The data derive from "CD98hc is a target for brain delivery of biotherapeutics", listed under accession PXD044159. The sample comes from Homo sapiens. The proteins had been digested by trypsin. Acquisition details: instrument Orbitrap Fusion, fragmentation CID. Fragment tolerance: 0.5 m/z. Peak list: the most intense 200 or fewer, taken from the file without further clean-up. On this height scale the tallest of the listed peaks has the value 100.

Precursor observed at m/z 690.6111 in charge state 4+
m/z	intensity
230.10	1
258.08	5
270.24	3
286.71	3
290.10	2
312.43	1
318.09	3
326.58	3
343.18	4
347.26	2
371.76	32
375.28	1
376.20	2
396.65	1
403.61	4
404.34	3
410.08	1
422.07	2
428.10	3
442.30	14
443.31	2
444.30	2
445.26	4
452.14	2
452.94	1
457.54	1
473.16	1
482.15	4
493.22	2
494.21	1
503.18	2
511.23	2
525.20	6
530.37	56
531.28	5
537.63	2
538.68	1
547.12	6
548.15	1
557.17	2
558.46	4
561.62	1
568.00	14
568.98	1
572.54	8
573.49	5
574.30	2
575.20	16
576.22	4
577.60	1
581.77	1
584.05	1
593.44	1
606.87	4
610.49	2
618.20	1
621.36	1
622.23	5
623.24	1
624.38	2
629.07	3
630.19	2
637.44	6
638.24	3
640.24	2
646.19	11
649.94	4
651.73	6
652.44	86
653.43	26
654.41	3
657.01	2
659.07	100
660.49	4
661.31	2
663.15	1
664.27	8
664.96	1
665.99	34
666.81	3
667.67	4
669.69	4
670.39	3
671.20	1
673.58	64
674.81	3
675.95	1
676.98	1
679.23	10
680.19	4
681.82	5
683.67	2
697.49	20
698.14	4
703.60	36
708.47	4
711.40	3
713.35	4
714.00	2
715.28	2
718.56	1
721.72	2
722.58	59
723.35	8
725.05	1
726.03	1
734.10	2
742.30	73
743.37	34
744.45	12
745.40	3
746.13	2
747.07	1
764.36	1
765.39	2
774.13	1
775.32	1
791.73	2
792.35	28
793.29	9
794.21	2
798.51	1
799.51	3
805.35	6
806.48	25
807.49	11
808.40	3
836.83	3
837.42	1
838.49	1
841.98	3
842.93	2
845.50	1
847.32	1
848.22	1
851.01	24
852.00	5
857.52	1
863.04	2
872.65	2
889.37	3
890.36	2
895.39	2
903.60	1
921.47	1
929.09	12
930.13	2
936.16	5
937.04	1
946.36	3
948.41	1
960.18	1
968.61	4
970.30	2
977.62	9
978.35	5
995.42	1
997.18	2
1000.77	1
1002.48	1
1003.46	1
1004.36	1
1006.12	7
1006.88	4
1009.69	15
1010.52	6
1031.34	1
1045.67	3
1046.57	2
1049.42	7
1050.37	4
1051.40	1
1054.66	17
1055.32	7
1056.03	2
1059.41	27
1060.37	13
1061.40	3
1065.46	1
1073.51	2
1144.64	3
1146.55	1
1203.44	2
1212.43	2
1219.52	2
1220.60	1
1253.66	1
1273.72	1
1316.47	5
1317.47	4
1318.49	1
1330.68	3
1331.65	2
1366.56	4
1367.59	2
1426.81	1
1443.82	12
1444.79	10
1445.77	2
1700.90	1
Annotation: 290.10 is y2 +DR; 742.30 is y7; 371.76 is y7++; 889.37 is y8 +F; 946.36 is y9 +G; 1059.41 is y10 +P[+15.9949]; 530.37 is y10++; 1316.47 is y13 +P[+15.9949]GS; 659.07 is y13++; 715.28 is y14++ +L; 929.09 is y19++; 977.62 is y20++ +P; 1006.12 is y21++ +G; 1054.66 is y22++ +P; 343.18 is b1 +[+229.1629]-I; 442.30 is b2 +V; 652.44 is b4 +PL; 806.48 is b6 +PG; 1144.64 is b10; 1330.68 is b12 +EG; 665.99 is b12++; 1443.82 is b13 +L; 722.58 is b13++; 851.01 is b16++ +P[+15.9949]GS; 1009.69 is b19++ +P[+15.9949]GF; 443.31 is b2 13C; 653.43 is b4 13C; 743.37 is y7 13C; 890.36 is y8 13C; 1060.37 is y10 13C; 1317.47 is y13 13C; 1331.65 is b12 13C; 1444.79 is b13 13C
Candidates:
1) [+229.1629]-IVPLPGPP[+15.9949]GAEGLP[+15.9949]GSP[+15.9949]GFP[+15.9949]GPQGDR | likely, 65%
2) anything else | long shot, 35%